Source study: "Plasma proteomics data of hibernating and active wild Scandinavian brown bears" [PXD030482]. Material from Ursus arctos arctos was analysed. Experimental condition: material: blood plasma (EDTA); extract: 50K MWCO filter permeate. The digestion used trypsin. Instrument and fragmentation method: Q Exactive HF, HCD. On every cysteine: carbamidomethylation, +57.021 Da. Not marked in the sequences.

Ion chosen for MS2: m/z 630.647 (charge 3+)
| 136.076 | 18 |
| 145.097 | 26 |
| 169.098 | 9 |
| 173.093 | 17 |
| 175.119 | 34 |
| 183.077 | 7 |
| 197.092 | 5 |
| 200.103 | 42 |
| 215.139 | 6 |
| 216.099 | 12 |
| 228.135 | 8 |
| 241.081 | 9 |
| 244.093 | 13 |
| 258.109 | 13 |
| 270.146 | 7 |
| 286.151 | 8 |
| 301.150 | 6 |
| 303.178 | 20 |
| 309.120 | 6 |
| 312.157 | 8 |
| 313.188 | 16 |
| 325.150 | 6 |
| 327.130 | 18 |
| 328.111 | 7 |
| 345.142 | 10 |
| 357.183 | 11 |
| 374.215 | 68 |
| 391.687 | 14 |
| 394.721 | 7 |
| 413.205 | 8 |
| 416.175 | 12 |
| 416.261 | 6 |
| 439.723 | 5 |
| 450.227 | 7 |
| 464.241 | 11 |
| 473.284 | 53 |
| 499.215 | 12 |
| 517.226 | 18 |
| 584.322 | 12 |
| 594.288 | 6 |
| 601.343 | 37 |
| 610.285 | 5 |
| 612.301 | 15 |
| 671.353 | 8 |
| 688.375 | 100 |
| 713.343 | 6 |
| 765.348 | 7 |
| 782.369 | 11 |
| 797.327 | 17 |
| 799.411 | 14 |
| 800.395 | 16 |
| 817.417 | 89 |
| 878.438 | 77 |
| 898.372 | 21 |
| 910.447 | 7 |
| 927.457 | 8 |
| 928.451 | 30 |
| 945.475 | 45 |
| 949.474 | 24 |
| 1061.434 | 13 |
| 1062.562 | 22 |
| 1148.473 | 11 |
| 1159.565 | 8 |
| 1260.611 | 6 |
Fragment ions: 688.375 = y6 | 817.417 = y7 | 374.215 = y3 | 473.284 = y4 | 945.475 = y8 | 200.103 = internal-AQ | 601.343 = y5 | 175.119 = y1 | 928.451 = y8-NH3 | 145.097 = a2 | 303.178 = y2 | 327.130 = internal-QDT-H2O | 517.226 = b5 | 173.093 = b2 | 800.395 = y7-NH3 | 612.301 = b6-H2O | 799.411 = y7-H2O | 244.093 = internal-QD | 258.109 = internal-QE | 584.322 = y5-NH3 | 216.099 = internal-SQ | 499.215 = b5-H2O | 416.175 = b4 | 464.241 = y8-H2O^2 | 345.142 = internal-QDT | 286.151 = y2-NH3 | 1159.565 = y10 | 671.353 = y6-NH3 | 228.135 = internal-VQ | 1260.611 = y11 | 301.150 = b3 | 713.343 = b7-H2O | 215.139 = internal-TL
Proposed peptide: TAQDTLTS(fo)VQESQVAQR
ID confidence: 0.85
Modifications: formylation on S8; Chemical formula: C76H128N24O32; Theoretical neutral mass: 1888.9126 Da; Matched intensity: 67%; Protein: Apolipoprotein C-III (APOC3, A0A452S109); Position in protein: 42-58